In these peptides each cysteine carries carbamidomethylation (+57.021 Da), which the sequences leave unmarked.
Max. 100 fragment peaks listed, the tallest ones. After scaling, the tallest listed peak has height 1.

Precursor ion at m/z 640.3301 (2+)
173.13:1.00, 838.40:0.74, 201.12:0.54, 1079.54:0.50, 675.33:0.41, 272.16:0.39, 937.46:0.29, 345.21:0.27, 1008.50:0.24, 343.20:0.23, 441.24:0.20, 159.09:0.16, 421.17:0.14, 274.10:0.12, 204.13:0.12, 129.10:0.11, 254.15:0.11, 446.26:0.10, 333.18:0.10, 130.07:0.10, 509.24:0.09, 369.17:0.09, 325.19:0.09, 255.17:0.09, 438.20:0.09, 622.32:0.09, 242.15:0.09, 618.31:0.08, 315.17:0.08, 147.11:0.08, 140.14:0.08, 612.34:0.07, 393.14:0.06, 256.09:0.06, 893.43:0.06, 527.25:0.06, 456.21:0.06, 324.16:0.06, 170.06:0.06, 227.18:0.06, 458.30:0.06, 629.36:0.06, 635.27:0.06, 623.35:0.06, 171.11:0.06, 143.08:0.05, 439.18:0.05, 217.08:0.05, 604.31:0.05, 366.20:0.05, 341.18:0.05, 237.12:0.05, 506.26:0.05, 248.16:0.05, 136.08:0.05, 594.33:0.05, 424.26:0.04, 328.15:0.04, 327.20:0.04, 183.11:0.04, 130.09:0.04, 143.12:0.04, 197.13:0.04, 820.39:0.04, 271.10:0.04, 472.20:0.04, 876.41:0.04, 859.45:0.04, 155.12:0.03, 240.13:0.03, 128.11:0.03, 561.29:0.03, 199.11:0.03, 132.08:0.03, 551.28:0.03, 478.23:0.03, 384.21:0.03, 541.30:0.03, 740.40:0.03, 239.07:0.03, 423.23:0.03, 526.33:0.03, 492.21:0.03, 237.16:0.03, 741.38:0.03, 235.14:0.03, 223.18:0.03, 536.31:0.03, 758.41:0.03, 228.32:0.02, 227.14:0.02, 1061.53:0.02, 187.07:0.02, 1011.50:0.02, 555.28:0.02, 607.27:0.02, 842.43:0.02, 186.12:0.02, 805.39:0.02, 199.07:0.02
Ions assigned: 147.11 y1 +K; 204.13 y2 +G; 333.18 y3 +E; 446.26 y4 +L; 561.29 y5 +D; 618.31 y6 +G; 675.33 y7 +G; 838.40 y8 +Y; 937.46 y9 +V; 1008.50 y10 +A; 1079.54 y11 +A; 201.12 b2 +TV; 272.16 b3 +A; 343.20 b4 +A; 129.10 y1-H2O; 130.09 y1-NH3; 186.12 y2-H2O; 315.17 y3-H2O; 820.39 y8-H2O; 1061.53 y11-H2O; 183.11 b2-H2O; 254.15 b3-H2O; 325.19 b4-H2O; 424.26 b5-H2O; 173.13 a2; 143.08 internal-AA; 143.12 internal-VA-CO; 171.11 internal-VA; 187.07 internal-EG; 242.15 internal-VAA; 136.08 immonium Y
Candidate peptides:
1. TVAAVYGGDLEGK: 99%
Modifications: none; Monoisotopic mass: 1278.6456 Da; Intensity explained: 60%; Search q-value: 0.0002; From protein: PilC2 (pilC2, B6SE68); Taxon: Kingella kingae; Stretches of unproven order: T1-V2

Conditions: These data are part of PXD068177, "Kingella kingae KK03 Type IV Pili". Sample from Kingella kingae PYKK081. Experimental condition: strain: KK03; genotype: wild type; material: purified type IV pili; medium: chocolate agar. Cleavage enzyme: trypsin. Acquired on Orbitrap Exploris 480.